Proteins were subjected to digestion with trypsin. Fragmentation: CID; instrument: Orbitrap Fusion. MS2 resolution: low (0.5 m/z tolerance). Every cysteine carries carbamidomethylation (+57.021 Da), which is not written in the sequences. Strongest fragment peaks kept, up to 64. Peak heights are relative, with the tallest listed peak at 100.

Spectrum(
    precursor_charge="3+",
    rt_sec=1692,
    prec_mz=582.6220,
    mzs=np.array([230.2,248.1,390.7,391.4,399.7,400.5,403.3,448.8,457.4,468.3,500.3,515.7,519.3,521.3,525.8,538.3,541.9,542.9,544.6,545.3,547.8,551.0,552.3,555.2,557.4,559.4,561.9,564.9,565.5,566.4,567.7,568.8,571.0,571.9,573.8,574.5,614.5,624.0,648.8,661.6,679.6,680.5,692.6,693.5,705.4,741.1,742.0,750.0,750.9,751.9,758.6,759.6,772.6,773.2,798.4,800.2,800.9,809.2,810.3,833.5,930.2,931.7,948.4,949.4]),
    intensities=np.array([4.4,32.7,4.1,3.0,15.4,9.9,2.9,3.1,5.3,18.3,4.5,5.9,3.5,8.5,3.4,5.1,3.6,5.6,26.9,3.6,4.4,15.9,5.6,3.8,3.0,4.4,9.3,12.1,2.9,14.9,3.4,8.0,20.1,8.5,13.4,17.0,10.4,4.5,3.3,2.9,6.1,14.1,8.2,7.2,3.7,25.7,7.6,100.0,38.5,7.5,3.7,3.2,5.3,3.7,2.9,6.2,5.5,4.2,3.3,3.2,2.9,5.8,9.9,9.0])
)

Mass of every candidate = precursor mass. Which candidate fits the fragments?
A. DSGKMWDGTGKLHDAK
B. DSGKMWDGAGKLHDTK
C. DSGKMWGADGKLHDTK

C. Compare the matched b and y ions: 7 for A, 17 for B and 19 for C.

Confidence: confident
Annotation: 230.2 (y(2)-H2O) | 248.1 (y(2)) | 399.7 (y(7)++) | 457.4 (y(8)++) | 500.3 (y(4)) | 519.3 (b(5)) | 521.3 (y(10)++) | 544.6 (y(15)+++) | 614.5 (y(11)++) | 692.6 (b(13)++) | 750.0 (b(14)++) | 772.6 (y(14)++) | 798.4 (y(7)) | 948.4 (b(9))